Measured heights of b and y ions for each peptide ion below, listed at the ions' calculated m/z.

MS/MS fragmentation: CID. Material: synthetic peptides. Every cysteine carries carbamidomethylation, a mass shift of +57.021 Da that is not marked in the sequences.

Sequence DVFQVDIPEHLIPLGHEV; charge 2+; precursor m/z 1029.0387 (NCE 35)
362.171[16] = b3
384.188[24] = y3
441.209[50] = y4
490.230[81] = b4
554.293[24] = y5
572.311[26] = y10++
589.298[74] = b5
620.838[8] = y11++
647.327[5] = b11++
651.346[764] = y6
677.380[12] = y12++
704.325[93] = b6
734.893[5] = y13++
752.396[1] = b13++
764.430[76] = y7
784.428[31] = y14++
808.938[2] = b14++
817.409[154] = b7
837.448[2] = b15++
848.457[38] = y15++
877.514[30] = y8
905.978[133] = b16++
914.462[8] = b8
921.991[126] = y16++
971.525[87] = y17++
1014.573[45] = y9
1043.504[5] = b9
1143.616[13] = y10
1180.563[37] = b10
1240.668[791] = y11
1293.647[110] = b11
1353.753[174] = y12
1406.731[1000] = b12
1468.779[215] = y13
1503.784[11] = b13
1567.848[64] = y14
1616.868[80] = b14
1673.890[42] = b15
1695.906[9] = y15
1810.949[2] = b16
1842.975[1] = y16

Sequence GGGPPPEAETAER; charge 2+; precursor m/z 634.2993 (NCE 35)
269.124[78] = b4
304.162[21] = y2
366.177[65] = b5
375.199[35] = y3
403.188[1] = y7++
451.714[18] = y8++
463.230[10] = b6
476.246[63] = y4
500.241[116] = y9++
548.767[1000] = y10++
577.278[444] = y11++
592.273[38] = b7
605.289[99] = y5
663.310[41] = b8
676.326[87] = y6
792.352[40] = b9
805.369[20] = y7
893.400[17] = b10
902.421[225] = y8
964.437[14] = b11
999.474[354] = y9
1093.480[23] = b12
1096.527[12] = y10
1153.548[1] = y11

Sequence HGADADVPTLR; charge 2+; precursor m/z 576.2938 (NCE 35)
175.119[13] = y1
195.088[133] = b2
266.125[50] = b3
284.112[4] = b6++
288.203[4] = y2
293.190[1] = y5++
381.152[145] = b4
382.172[26] = b8++
386.222[1] = y7++
389.251[8] = y3
432.696[3] = b9++
443.735[1] = y8++
452.189[65] = b5
479.254[1] = y9++
486.303[211] = y4
507.764[2] = y10++
567.216[1000] = b6
585.372[721] = y5
666.284[154] = b7
700.399[115] = y6
771.436[222] = y7
864.385[13] = b9
886.463[219] = y8
957.500[299] = y9
977.469[29] = b10
1014.521[411] = y10

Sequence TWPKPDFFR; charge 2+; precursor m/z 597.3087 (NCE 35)
175.119[52] = y1
257.145[7] = b4++
288.134[198] = b2
322.187[106] = y2
341.171[11] = y5++
363.184[7] = b6++
385.187[47] = b3
405.219[52] = y6++
436.719[39] = b7++
453.745[1000] = y7++
469.256[167] = y3
510.253[78] = b8++
513.282[46] = b4
546.785[94] = y8++
584.283[126] = y4
610.335[3] = b5
681.336[513] = y5
725.362[75] = b6
809.430[76] = y6
872.430[77] = b7
906.483[896] = y7
1019.499[69] = b8
1092.562[1] = y8

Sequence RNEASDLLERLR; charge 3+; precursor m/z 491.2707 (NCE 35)
175.119[42] = y1
222.656[81] = y3++
236.119[1] = b4++
271.151[12] = b2
279.635[2] = b5++
287.177[9] = y4++
288.203[28] = y2
337.149[3] = b6++
343.719[14] = y5++
393.691[6] = b7++
400.194[1000] = b3
400.261[1000] = y6++
444.304[9] = y3
457.775[19] = y7++
471.231[38] = b4
501.291[7] = y8++
514.754[1] = b9++
536.809[70] = y9++
558.263[15] = b5
573.347[23] = y4
592.805[98] = b10++
601.330[39] = y10++
649.347[81] = b11++
658.352[78] = y11++
673.290[454] = b6
686.431[9] = y5
786.374[44] = b7
799.515[5] = y6
899.458[8] = b8
1001.574[1] = y8
1028.501[21] = b9
1072.611[1] = y9
1184.602[1] = b10

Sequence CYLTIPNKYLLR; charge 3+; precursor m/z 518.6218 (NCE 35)
175.119[21] = y1
201.147[26] = y3++
282.679[9] = y4++
288.203[23] = y2
324.101[129] = b2
346.726[18] = y5++
401.287[33] = y3
403.748[14] = y6++
437.185[96] = b3
452.274[285] = y7++
495.758[25] = b8++
508.816[214] = y8++
538.233[18] = b4
559.340[327] = y9++
564.350[55] = y4
577.289[26] = b9++
615.882[1000] = y10++
651.317[47] = b5
690.373[35] = b11++
692.445[17] = y5
697.414[104] = y11++
748.370[12] = b6
806.488[11] = y6
862.413[10] = b7
903.541[23] = y7
990.508[4] = b8

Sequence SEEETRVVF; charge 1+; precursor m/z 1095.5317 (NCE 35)
346.124[18] = b3
364.223[2] = y3
475.167[44] = b4
520.324[51] = y4
576.215[42] = b5
621.372[1000] = y5
732.316[644] = b6
750.414[437] = y6
831.384[249] = b7
879.457[944] = y7
930.453[556] = b8
1008.500[20] = y8